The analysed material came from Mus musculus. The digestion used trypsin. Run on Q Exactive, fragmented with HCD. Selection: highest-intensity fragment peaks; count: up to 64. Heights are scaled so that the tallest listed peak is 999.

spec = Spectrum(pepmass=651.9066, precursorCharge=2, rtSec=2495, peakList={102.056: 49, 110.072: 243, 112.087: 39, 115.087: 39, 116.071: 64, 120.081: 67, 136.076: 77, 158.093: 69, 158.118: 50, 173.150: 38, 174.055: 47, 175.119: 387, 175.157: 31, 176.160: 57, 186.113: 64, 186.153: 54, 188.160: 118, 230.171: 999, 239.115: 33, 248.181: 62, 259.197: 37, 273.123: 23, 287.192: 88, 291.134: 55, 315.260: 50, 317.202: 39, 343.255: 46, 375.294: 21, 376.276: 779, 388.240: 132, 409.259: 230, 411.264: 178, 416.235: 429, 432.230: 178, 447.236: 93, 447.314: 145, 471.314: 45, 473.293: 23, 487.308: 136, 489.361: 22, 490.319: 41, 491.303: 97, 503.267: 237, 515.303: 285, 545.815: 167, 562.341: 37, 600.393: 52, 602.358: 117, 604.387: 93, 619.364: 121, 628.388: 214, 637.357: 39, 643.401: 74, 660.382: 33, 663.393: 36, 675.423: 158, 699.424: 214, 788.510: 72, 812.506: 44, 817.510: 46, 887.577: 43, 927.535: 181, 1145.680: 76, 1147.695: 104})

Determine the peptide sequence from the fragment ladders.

For the precursor at m/z 651.9066 in charge state 2+, the neutral mass is 1301.799 Da.

Beginning at water plus a proton (19.018), read the y ions from the C-terminus:
y1 376.276: +357.258 = K(+229.16)
y2 491.303: +115.027 = D
y3 604.387: +113.084 = L/I
y4 675.423: +71.036 = A
y5 788.510: +113.087 = L/I
y6 887.577: +99.067 = V
Last y -> MH+ (whole peptide): 415.23 = a gap, perhaps W, or A + D, or E + G, after taking off the terminal +229.16

b-ion ladder, read starting at the N-terminus, from a single proton (1.007):
b1 287.192: +286.185 = G with the terminal +229.16
b2 416.235: +129.043 = E
b3 515.303: +99.068 = V
b4 628.388: +113.085 = L/I
b5 699.424: +71.036 = A
b6 812.506: +113.082 = L/I
b7 927.535: +115.029 = D
MH+ less water exceeds the last b ion by 357.26, corresponding to K(+229.16)

The sequence assigned to this spectrum is (+229.16)-GEVIALDK(+229.16), and its computed mass is 1301.796 Da. The masses do not tell L from I, so that choice is not read from the ladders.

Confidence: very strong, 99%
Explained peaks:
230.171  whole tag
376.276  y1+
416.235  b2+
515.303  b3+
628.388  b4+
699.424  b5+
927.535  b7+
675.423  y4+
487.308  a3+
388.240  a2+
491.303  y2+
604.387  y3+
287.192  b1+
788.510  y5+
600.393  a4+
102.056  immonium E
812.506  b6+
887.577  y6+
259.197  a1+
473.293  y2-H2O+